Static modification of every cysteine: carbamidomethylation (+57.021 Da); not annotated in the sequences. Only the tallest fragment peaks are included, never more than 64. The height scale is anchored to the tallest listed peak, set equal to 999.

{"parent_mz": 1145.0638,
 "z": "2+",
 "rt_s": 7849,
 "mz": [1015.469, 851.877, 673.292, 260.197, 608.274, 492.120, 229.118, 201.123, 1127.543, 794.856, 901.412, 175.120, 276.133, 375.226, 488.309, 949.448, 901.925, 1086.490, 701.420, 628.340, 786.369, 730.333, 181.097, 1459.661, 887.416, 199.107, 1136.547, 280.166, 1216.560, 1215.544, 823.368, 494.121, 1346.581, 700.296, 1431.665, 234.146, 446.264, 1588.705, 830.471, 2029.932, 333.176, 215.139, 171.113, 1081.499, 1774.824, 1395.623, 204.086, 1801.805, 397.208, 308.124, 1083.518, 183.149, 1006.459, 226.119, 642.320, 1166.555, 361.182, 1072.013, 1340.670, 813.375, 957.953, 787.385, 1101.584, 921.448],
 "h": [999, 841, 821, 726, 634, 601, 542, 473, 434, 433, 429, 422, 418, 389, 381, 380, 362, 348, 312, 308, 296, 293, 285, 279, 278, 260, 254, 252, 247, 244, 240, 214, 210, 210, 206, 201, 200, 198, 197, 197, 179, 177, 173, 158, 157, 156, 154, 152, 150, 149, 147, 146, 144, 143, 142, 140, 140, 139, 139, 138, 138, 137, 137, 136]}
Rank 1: TREGNDLYHEMIEGGVIDLK - confident
Modified residues: none
Monoisotopic mass: 2288.1107 Da
Precursor mass error: +1.0 ppm
Bonds covered: 14 of 19
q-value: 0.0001
Source protein: ATP synthase subunit beta, mitochondrial (atp-2, P46561)
Protein positions: 249-268
Taxon: Caenorhabditis elegans
Order not shown by the fragments: T1-D6
Fragment annotation: {"b18++": 1015.469, "b15++": 851.877, "b6": 673.292, "y2": 260.197, "b10++": 608.274, "internal DL": 229.118, "internal DL-CO": 201.123, "b13++": 794.856, "b16++": 901.412, "y3": 375.226, "y4": 488.309, "b8": 949.448, "b9": 1086.490, "y7": 701.420, "b7": 786.369, "b12++": 730.333, "b12": 1459.661, "prec-NH3++": 1136.547, "b10": 1215.544, "b14++": 823.368, "b11": 1346.581, "a12": 1431.665, "b13": 1588.705, "y8": 830.471, "b18": 2029.932, "b16": 1801.805, "b18-H2O++": 1006.459, "b19++": 1072.013, "y12": 1340.670, "b17++": 957.953, "a8": 921.448}

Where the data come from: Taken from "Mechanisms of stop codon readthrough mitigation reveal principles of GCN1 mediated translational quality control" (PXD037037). Species in the dataset: Caenorhabditis elegans and Homo sapiens. The study examines how metazoan cells clear proteins made by stop codon readthrough into the 3′UTR, involving the BAG6 chaperone complex and the ribosome collision sensor GCN1. Proteomics covers affinity pull-downs (GFP-Trap interactome and mRNA pull-down of a YFP reporter) from C. elegans and samples from human HEK293 cells. For digestion, trypsin was used. Acquired on Q Exactive HF with HCD.